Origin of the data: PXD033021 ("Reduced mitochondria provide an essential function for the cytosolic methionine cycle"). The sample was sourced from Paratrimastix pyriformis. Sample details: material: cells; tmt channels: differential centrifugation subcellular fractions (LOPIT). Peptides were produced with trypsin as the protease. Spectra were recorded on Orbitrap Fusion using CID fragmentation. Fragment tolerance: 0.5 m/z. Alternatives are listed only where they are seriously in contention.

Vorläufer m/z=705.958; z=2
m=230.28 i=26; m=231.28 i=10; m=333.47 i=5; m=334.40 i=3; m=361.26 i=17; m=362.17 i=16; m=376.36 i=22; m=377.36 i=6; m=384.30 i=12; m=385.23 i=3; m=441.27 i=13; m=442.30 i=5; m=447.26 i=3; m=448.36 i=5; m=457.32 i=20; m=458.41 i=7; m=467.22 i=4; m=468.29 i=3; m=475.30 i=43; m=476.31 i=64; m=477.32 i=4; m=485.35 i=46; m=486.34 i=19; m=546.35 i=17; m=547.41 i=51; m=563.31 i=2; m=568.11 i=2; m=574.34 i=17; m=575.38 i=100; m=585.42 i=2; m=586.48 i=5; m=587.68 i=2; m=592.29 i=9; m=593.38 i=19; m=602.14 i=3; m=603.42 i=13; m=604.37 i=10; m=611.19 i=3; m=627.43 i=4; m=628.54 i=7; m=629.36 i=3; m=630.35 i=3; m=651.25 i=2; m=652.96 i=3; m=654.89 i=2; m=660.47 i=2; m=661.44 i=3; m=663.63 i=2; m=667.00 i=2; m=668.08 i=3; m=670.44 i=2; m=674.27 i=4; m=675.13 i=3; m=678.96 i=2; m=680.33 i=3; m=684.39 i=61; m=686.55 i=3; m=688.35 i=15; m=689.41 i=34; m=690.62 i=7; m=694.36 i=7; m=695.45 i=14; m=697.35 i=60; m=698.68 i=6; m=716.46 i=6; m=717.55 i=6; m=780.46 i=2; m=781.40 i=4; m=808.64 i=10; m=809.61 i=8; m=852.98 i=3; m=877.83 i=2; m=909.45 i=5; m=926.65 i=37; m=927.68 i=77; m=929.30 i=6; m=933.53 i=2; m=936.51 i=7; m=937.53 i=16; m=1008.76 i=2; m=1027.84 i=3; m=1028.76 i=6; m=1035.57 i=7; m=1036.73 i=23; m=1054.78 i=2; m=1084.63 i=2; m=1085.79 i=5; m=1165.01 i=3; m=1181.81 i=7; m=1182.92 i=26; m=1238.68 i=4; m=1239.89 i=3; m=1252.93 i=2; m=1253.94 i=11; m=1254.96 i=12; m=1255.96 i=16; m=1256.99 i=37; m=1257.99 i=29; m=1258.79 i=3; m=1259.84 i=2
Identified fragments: 376.36 y1 +K[TMT6plex], 475.30 y2 +V, 603.42 y3 +Q, 716.46 y4 +L, 926.65 y6 +PL, 1027.84 y7 +T, 1084.63 y8 +G, 384.30 b2 +[TMT6plex]-PG, 485.35 b3 +T, 695.45 b5 +PL, 808.64 b6 +L, 936.51 b7 +Q, 1035.57 b8 +V, 585.42 y3-H2O, 586.48 y3-NH3, 467.22 b3-H2O, 457.32 a3 or y2-H2O, 697.35 precursor-H2O(2+), 377.36 y1+i, 385.23 b2+i, 486.34 b3+i, 587.68 y3-NH3+i
Peptide call: [TMT6plex]-PGTPLLQVK[TMT6plex] - 0.99
Modifications: a TMT 6/10/11-plex tag on the N-terminus and a TMT 6/10/11-plex tag on K9; Observed mass: 1409.901 Da; Order not fixed by the main ion series: P4-L5